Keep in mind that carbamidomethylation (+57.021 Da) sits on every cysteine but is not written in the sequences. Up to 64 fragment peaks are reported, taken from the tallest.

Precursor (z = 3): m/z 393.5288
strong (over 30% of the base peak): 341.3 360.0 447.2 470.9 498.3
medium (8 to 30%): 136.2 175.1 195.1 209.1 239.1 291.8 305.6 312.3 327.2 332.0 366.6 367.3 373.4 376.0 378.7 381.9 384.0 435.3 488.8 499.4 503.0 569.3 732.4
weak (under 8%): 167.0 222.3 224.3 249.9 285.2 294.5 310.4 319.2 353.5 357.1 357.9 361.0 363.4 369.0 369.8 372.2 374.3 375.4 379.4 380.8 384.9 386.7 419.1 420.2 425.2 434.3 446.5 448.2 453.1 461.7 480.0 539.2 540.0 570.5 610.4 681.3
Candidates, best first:
  THAHYAWHR (0.99)
Calculated monoisotopic mass: 1177.5530 Da
Mass error: +9.8 ppm
Backbone bonds with an ion: 8 of 8
Neutral mass: 1177.565 Da
Fragment assignments:
175.1  y1
312.3  y2
498.3  y3
569.3  y4
285.2  y4^2
732.4  y5
366.6  y5^2
435.3  y6^2
470.9  y7^2
360.0  y8^3
239.1  b2
447.2  b4
224.3  b4^2
610.4  b5
305.6  b5^2
681.3  b6
341.3  b6^2
434.3  b7^2
503.0  b8^2
136.2  Imm-Y
448.2  b4+i
499.4  y3+i
570.5  y4+i

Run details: Sampled organism(s): Oryza sativa. Sample conditions: material: undifferentiated cultured cells; extract: tryptic digest; fraction: IEF fraction 5. The digesting enzyme was trypsin. The data come from LTQ Orbitrap. MS2 resolution: low (0.5 m/z tolerance).